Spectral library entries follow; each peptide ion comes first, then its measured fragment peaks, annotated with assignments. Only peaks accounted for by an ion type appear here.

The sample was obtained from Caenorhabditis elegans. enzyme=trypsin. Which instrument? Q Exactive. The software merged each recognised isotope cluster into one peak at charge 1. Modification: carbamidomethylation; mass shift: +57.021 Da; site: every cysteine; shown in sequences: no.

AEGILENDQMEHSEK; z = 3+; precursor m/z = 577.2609
BEGIN PEAKS
173.09  10000 <a2>
201.09  7373 <b2>
1359.59  4810 <y11>
284.20  2794 <int. GIL>
258.11  2584 <b3>
147.11  2290 <y1>
1246.51  1851 <y10>
1117.46  1740 <y9>
760.33  1313 <y6>
623.75  1002 <y10^2+>
615.25  1002 <y10-NH3^2+>
343.20  849 <a4>
1003.43  838 <y8>
559.24  821 <y9^2+>
371.19  648 <b4>
500.25  496 <y4>
END PEAKS
Certainty: 99%

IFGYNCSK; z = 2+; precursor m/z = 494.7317
BEGIN PEAKS
728.30  10000 <y6>
875.37  4812 <y7>
233.16  4182 <a2>
394.18  1508 <y3>
508.22  1379 <y4>
261.16  759 <b2>
147.11  706 <y1>
671.28  606 <y5>
335.13  576 <int. GYN>
491.19  494 <y4-NH3>
234.15  432 <y2>
205.10  180 <int. FG>
711.28  174 <y6-NH3>
275.08  102 <int. NC>
END PEAKS
Certainty: 99%

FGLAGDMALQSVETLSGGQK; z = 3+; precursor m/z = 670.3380
BEGIN PEAKS
901.45  10000 <y9-NH3>
819.42  9046 <y8>
900.48  5863 <y9-H2O>
476.25  4988 <y5>
690.38  3599 <y7>
801.42  3038 <y8-H2O>
147.11  2808 <y1>
242.15  2242 <int. GLA>
205.10  1746 <b2>
1005.51  1721 <y10>
389.22  1661 <b4>
763.34  1500 <b8>
876.44  1128 <b9>
318.18  919 <b3>
END PEAKS
Certainty: 99%